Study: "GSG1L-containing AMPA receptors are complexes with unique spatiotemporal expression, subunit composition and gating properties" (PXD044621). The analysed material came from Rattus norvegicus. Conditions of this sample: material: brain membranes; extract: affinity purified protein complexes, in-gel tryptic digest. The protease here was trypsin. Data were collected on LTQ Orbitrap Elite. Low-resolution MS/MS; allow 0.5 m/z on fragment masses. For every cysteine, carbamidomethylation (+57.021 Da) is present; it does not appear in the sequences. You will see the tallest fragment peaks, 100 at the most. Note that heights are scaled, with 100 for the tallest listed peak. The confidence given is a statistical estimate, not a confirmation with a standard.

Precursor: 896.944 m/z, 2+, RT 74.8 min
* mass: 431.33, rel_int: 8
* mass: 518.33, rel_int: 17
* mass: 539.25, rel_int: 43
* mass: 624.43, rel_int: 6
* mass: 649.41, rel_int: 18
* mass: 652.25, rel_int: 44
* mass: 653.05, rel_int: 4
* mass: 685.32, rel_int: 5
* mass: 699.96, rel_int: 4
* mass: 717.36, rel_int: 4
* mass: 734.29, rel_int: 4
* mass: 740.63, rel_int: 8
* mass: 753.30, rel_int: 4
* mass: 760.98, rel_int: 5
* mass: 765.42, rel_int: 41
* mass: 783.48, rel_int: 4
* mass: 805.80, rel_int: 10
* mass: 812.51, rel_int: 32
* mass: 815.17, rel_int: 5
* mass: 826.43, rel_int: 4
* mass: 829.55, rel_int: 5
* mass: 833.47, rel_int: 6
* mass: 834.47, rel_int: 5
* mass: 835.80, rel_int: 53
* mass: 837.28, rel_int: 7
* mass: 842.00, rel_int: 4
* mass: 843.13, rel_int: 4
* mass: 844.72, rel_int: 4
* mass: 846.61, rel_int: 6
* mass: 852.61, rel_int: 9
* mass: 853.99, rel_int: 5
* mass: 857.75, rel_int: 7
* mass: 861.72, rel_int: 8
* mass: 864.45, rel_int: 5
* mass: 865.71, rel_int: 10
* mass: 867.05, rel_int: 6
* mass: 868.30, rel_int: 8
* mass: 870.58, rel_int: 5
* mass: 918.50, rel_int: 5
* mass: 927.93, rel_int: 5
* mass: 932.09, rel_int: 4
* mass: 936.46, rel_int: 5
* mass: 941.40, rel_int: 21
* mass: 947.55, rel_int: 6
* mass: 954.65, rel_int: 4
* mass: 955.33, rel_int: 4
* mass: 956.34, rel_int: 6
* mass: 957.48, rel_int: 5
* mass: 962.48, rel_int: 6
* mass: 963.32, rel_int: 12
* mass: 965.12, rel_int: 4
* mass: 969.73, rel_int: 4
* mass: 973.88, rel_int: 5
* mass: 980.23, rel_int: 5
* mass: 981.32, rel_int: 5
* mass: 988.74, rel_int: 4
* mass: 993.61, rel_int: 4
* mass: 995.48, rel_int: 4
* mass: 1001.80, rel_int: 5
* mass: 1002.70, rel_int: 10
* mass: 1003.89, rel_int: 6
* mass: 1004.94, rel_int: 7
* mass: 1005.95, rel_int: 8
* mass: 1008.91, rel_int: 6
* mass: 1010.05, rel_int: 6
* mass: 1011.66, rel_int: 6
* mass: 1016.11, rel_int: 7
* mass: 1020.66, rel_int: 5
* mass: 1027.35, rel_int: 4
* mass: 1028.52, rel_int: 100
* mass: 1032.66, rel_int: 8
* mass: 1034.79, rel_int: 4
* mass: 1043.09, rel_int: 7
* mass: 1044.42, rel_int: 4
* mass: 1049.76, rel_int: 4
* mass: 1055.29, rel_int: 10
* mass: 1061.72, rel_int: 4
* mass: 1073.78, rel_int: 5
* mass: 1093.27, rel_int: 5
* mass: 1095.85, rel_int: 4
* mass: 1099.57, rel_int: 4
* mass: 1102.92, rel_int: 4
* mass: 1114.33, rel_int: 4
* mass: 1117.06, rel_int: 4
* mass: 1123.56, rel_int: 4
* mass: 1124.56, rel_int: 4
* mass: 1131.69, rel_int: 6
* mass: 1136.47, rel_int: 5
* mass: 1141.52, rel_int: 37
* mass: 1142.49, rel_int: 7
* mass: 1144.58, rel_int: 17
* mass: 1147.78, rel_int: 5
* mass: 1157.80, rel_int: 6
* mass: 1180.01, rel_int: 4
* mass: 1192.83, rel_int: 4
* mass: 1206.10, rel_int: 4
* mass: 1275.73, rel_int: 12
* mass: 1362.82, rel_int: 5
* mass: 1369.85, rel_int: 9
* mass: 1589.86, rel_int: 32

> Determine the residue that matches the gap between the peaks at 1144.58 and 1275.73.
A gap of 131.15 fits methionine (M), residue mass 131.04.

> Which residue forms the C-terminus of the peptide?
K, lysine.

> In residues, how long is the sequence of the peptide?
Peptide length = 16 residues.

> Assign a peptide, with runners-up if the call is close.
(pyro)-QALQDLLSEYMSNIGK
Posterior probability: 0.99

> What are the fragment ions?
y4 = 431.33, y5 = 518.33, y6 = 649.41, y7 = 812.51, y8 = 941.40, y9 = 1028.52, y10 = 1141.52, y12 = 1369.85, y14++ = 805.80, b5 = 539.25, b6 = 652.25, b7 = 765.42, b8 = 852.61, b10 = 1144.58, b11 = 1275.73, b12 = 1362.82, b14 = 1589.86, y10-H2O = 1123.56, y10-NH3 = 1124.56, y13-H2O++ = 740.63, a6 = 624.43, y10 iso1 = 1142.49